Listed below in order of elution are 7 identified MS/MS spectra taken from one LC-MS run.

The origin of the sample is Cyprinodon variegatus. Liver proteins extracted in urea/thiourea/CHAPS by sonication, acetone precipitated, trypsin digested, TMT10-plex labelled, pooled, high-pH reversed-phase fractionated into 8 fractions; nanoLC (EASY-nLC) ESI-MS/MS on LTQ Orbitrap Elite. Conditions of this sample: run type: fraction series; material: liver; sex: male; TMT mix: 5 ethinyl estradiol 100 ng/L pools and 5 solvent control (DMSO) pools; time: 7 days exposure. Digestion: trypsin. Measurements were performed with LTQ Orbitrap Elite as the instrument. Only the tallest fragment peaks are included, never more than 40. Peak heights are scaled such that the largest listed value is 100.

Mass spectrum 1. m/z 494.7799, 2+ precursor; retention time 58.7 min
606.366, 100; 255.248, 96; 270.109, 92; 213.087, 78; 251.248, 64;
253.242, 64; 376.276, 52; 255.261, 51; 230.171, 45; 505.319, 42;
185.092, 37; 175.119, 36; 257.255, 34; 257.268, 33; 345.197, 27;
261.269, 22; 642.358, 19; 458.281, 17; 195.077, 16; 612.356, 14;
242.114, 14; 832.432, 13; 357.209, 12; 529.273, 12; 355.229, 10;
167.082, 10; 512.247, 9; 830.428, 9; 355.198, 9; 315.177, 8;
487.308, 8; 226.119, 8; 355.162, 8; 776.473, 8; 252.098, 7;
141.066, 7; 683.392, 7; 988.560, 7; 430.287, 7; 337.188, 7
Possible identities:
* (tmt)-DLPGAER isolated at M+2, 0.85
Mods: a TMT 6/10/11-plex tag on the N-terminus | Residues whose order the peaks leave open: P3-G4
Fragment ions: y1 +R 175.12 | y5 529.27 | y6 +L 642.36 | b1 +(tmt)-D 345.20 | b2 +L 458.28 | b4 +PG 612.36 | b5 +A 683.39 | y5-NH3 512.25 | a2 430.29 | cleaved tag 230.17

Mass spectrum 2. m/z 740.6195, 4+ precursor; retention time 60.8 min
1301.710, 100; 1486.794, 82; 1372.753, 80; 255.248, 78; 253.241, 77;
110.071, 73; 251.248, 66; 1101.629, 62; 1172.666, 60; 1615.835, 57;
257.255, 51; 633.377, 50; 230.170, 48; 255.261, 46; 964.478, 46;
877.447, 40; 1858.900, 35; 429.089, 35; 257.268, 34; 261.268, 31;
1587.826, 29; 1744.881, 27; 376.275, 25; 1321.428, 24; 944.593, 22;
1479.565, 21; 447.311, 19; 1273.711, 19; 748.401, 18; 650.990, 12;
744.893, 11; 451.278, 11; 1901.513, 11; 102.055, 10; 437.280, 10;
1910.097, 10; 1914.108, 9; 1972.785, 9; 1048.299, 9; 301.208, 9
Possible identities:
* (tmt)-AK(tmt)ENAEAEANEENHSEN(deam)GEAK(tmt), 0.99
Mods: a TMT 6/10/11-plex tag on the N-terminus, a TMT 6/10/11-plex tag on K2, deamidation on N17 and a TMT 6/10/11-plex tag on K21 | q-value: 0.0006 | From protein: High mobility group nucleosomal binding domain 7 (A0A3Q2GDD8) | Residues whose order the peaks leave open: K2-N4, A5-E6, G18-E19
Fragment ions: y1 +K(tmt) 376.28 | y2 +A 447.31 | y4 +GE 633.38 | y5 +N(deam) 748.40 | y6 +E 877.45 | y7 +S 964.48 | b1 +(tmt)-A 301.21 | b4++ +K(tmt)EN 451.28 | b6 +AE 1101.63 | b7 +A 1172.67 | b8 +E 1301.71 | b9 +A 1372.75 | b10 +N 1486.79 | b11 +E 1615.84 | b12 +E 1744.88 | b13 +N 1858.90 | a8 1273.71 | Imm-E 102.06 | Imm-H 110.07 | cleaved tag 230.17

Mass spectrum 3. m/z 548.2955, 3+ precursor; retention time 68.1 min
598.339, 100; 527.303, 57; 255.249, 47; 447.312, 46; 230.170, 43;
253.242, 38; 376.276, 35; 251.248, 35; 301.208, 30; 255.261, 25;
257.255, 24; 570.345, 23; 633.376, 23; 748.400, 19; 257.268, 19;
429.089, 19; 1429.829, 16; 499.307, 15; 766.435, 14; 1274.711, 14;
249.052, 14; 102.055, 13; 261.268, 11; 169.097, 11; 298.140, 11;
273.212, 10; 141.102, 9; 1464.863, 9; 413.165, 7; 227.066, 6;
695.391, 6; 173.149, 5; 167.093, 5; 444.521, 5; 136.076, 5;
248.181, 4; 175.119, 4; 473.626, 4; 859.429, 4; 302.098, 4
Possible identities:
* (tmt)-APEAPAEN(deam)GEAK(tmt), 0.90
Mods: a TMT 6/10/11-plex tag on the N-terminus, deamidation on N8 and a TMT 6/10/11-plex tag on K12 | From protein: High mobility group nucleosome binding domain 1b (A0A3Q2DRI4) | Residues whose order the peaks leave open: P2-E3, G9-E10
Fragment ions: y1 +K(tmt) 376.28 | y2 +A 447.31 | y4 +GE 633.38 | y5 +N(deam) 748.40 | b1 +(tmt)-A 301.21 | b3 +PE 527.30 | b4 +A 598.34 | b5 +P 695.39 | b6 +A 766.44 | y6-H2O 859.43 | a1 273.21 | a3 499.31 | a4 570.35 | internal AP-CO 141.10 | internal AP 169.10 | internal PEA 298.14 | internal EN(deam)G 302.10 | internal PAEN(deam) 413.17 | Imm-E 102.06 | cleaved tag 230.17

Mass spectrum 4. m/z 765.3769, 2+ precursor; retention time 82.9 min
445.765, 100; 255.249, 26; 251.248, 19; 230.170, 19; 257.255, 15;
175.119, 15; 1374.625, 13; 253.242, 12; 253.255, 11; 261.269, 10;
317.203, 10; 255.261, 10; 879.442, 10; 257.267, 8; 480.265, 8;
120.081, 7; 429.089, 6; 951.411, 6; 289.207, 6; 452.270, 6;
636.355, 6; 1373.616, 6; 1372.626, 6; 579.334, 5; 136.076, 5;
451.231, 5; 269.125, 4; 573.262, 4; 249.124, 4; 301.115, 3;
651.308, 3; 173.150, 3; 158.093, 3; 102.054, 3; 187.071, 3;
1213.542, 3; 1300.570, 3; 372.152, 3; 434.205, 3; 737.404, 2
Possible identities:
* (tmt)-SYVGENAEFER, 0.99
Mods: a TMT 6/10/11-plex tag on the N-terminus | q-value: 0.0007 | Peptide ends: one end was not made by the enzyme | Residues whose order the peaks leave open: E5-N6, A7-E8, F9-E10
Fragment ions: y1 +R 175.12 | y3 +FE 451.23 | y5 +AE 651.31 | y8 +GEN 951.41 | y10 +YV 1213.54 | b1 +(tmt)-S 317.20 | b2 +Y 480.27 | b3 +V 579.33 | b4 +G 636.36 | b6 +EN 879.44 | y1-NH3 158.09 | y3-NH3 434.21 | a1 289.21 | a2 452.27 | internal GEN 301.12 | internal GENA 372.15 | Imm-E 102.05 | Imm-F 120.08 | Imm-Y 136.08 | cleaved tag 230.17

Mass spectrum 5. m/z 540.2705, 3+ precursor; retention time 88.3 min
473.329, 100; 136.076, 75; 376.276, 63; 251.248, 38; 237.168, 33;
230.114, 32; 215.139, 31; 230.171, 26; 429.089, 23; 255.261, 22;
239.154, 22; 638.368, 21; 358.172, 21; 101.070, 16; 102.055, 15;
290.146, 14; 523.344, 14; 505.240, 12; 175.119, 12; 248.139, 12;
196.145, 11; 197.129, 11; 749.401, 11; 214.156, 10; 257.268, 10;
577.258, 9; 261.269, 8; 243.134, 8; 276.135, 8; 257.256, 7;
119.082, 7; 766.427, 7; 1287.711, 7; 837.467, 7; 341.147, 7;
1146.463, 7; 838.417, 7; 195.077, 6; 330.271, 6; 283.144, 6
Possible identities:
* TQQFYYEADPK(tmt), 0.99
Mods: a TMT 6/10/11-plex tag on K11 | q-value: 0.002 | From protein: Alpha-1,4 glucan phosphorylase (A0A3Q2CIL7) | Residues whose order the peaks leave open: T1-Q2, Y5-D9
Fragment ions: y1 +K(tmt) 376.28 | y2 +P 473.33 | y2++ 237.17 | b2 +TQ 230.11 | b3 +Q 358.17 | b4 +F 505.24 | b3-NH3 341.15 | internal QF-CO 248.14 | internal QF 276.14 | Imm-Q 101.07 | Imm-E 102.06 | Imm-Y 136.08 | cleaved tag 230.17

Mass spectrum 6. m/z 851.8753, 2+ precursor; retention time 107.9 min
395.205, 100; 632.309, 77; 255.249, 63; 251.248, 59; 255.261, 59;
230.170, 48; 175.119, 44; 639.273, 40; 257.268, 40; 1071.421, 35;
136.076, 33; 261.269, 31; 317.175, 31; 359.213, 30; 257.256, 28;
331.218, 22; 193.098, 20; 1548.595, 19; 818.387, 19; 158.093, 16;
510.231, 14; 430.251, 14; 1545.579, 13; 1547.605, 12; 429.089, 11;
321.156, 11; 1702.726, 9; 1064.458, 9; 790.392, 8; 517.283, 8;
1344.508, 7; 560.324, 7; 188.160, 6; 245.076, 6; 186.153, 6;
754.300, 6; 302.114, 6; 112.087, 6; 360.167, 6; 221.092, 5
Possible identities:
* (tmt)-EASDWMDEDGYR, 0.90
Mods: a TMT 6/10/11-plex tag on the N-terminus | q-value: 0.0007 | From protein: Hypoxia up-regulated protein 1 (A0A3Q2FCG5) | Residues whose order the peaks leave open: G10-Y11
Fragment ions: y1 +R 175.12 | y3 +GY 395.21 | y4 +D 510.23 | y5 +E 639.27 | y6 +D 754.30 | y8 +WM 1071.42 | y11 +ASD 1344.51 | b1 +(tmt)-E 359.21 | b2 +A 430.25 | b3 +S 517.28 | b4 +D 632.31 | b5 +W 818.39 | b7 +MD 1064.46 | y1-NH3 158.09 | y2-NH3 321.16 | a1 331.22 | a5 790.39 | precursor 1702.73 | internal GY-CO 193.10 | internal GY 221.09 | internal DE 245.08 | internal DW 302.11 | Imm-R-NH3 112.09 | Imm-Y 136.08 | cleaved tag 230.17

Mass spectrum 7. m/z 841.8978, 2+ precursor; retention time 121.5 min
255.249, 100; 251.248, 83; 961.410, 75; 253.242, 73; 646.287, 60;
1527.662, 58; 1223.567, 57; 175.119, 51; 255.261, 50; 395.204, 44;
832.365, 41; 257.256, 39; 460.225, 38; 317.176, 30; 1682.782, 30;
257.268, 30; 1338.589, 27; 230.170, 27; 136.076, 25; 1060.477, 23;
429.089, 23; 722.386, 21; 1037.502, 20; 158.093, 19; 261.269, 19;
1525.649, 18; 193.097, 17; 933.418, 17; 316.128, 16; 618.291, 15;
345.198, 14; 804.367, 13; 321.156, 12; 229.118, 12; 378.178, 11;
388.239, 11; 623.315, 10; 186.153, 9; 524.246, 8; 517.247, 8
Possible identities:
* (tmt)-DN(deam)GEWEVVEGYR, 0.99
Mods: a TMT 6/10/11-plex tag on the N-terminus and deamidation on N2 | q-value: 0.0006 | From protein: Glutamate dehydrogenase (A0A3Q2DEG7) | Residues whose order the peaks leave open: G10-Y11
Fragment ions: y1 +R 175.12 | y3 +GY 395.20 | y4 +E 524.25 | y5 +V 623.32 | y6 +V 722.39 | y8 +WE 1037.50 | y10 +GE 1223.57 | y11 +N(deam) 1338.59 | b1 +(tmt)-D 345.20 | b2 +N(deam) 460.23 | b3 +G 517.25 | b4 +E 646.29 | b5 +W 832.37 | b6 +E 961.41 | b7 +V 1060.48 | y1-NH3 158.09 | y2-NH3 321.16 | y3-NH3 378.18 | a4 618.29 | a5 804.37 | a6 933.42 | precursor 1682.78 | internal EV 229.12 | internal EW 316.13 | Imm-Y 136.08 | cleaved tag 230.17